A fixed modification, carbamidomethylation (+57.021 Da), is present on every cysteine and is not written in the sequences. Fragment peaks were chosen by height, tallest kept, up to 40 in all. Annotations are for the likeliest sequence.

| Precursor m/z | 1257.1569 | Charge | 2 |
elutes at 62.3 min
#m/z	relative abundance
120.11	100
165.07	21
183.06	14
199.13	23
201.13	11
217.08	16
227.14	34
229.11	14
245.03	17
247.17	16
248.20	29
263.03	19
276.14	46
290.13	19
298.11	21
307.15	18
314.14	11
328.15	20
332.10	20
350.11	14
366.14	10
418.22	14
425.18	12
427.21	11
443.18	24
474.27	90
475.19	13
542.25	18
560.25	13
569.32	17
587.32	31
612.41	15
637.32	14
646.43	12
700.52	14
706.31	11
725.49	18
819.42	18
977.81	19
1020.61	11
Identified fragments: 474.27 y4 | 587.32 y5 | 248.20 y2 | 332.10 b3-H2O | 263.03 b2 | 977.81 y18^2+ | 542.25 b5-H2O | 569.32 y5-H2O | 245.03 b2-H2O | 700.52 y6 | 350.11 b3 | 475.19 y4 isotope | 560.25 b5 | 1020.61 b19^2+
Shortlist:
* DM[Oxidation]SPLPESEVTLGKDVVILPETK (prob. 90%)
Chemical formula: C110H185N25O39S
Share of listed intensity explained: 37%
Cleavages seen: 7 of 22
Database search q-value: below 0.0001
Protein: Microtubule-associated protein 4 (Map4, P27546)
Position in protein: 473-495

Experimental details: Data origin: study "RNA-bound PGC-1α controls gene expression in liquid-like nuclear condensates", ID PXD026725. This one is from Mus musculus. Enzyme used for proteolysis: trypsin. Low-resolution MS/MS; allow 0.5 m/z on fragment masses.